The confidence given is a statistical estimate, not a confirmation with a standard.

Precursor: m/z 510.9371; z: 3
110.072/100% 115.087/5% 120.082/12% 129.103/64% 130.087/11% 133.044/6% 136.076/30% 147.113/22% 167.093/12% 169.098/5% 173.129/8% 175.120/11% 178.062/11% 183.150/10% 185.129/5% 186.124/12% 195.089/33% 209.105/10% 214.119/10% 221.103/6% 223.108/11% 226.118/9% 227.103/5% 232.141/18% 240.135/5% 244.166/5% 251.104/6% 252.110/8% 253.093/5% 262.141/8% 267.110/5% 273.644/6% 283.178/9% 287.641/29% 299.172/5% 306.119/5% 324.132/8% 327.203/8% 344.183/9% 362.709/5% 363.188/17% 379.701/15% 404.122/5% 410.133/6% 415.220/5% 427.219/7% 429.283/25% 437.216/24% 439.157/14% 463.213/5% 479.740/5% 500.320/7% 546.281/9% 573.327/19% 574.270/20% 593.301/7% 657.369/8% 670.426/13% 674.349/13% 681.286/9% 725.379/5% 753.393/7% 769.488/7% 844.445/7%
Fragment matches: [(147.113, "y1"), (262.141, "y2"), (363.188, "y3"), (573.327, "y5"), (844.445, "y8"), (209.105, "b2"), (437.216, "b4"), (574.270, "b5"), (287.641, "b5^2"), (344.183, "b6^2"), (379.701, "b7^2"), (415.220, "b8^2"), (479.740, "b9^2"), (129.103, "y1-H2O"), (130.087, "y1-NH3"), (546.281, "a5"), (427.219, "int PITD"), (110.072, "immonium H")]
First choice: HAVEHLAAEPITDK [almost certain, 99%]
Mods: none; Calculated mass: 1529.7838 Da; Precursor error: +3.7 ppm; Intensity explained: 47%; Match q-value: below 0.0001; Source protein: Mitochondrial import inner membrane translocase subunit tim54 (tim54, Q9C0Q7); Neutral mass: 1529.789 Da

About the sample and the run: Sampled organism(s): Neurospora crassa. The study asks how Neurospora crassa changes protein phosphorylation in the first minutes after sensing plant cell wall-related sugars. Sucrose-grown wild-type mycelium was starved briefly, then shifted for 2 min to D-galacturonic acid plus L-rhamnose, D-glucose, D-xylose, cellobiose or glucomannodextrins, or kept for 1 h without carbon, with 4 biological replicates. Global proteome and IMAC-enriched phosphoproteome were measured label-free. The sample: strain: FGSC 2489; genotype: wild type; medium: Vogel's salts, pre-grown on 2% sucrose; treatment: cellobiose; dose: 0.5%; time: 2 minute. For digestion, trypsin was used. The mass spectrometer used for acquisition was Q Exactive.